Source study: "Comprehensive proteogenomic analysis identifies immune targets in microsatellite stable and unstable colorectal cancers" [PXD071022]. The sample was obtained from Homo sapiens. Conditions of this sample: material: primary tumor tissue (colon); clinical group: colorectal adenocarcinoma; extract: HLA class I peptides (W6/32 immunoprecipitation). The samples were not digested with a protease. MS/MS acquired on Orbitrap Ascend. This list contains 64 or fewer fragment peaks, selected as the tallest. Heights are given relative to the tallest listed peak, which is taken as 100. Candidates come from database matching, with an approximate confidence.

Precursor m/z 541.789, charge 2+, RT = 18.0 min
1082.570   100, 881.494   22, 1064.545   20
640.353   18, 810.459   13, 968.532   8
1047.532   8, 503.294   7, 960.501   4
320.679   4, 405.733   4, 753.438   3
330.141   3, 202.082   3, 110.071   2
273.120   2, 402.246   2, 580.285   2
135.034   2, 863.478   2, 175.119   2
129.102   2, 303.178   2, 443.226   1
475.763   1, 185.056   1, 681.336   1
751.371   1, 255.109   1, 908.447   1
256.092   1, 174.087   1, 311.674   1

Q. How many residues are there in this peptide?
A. Length: 10 residues.

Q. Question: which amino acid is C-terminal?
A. Arginine, symbol R.

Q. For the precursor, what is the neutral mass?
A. Take the m/z, subtract 1.00728, multiply what remains by 2, and you get 1081.563 Da.

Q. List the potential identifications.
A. NSAGLHTVQR - 99%

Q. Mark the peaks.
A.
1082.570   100 [precursor], 881.494   22 [y8], 1064.545   20 [?]
640.353   18 [y5], 810.459   13 [y7], 968.532   8 [y9]
1047.532   8 [?], 503.294   7 [y4], 960.501   4 [?]
320.679   4 [y5++], 405.733   4 [y7++], 753.438   3 [y6]
330.141   3 [b4], 202.082   3 [b2], 110.071   2 [H immonium]
273.120   2 [b3], 402.246   2 [y3], 580.285   2 [b6]
135.034   2 [?], 863.478   2 [y8-H2O], 175.119   2 [y1]
129.102   2 [?], 303.178   2 [y2], 443.226   1 [b5]
475.763   1 [y9-H2O++], 185.056   1 [b2-NH3], 681.336   1 [b7]
751.371   1 [?], 255.109   1 [b3-H2O], 908.447   1 [?]
256.092   1 [b3-NH3], 174.087   1 [a2], 311.674   1 [y5-H2O++]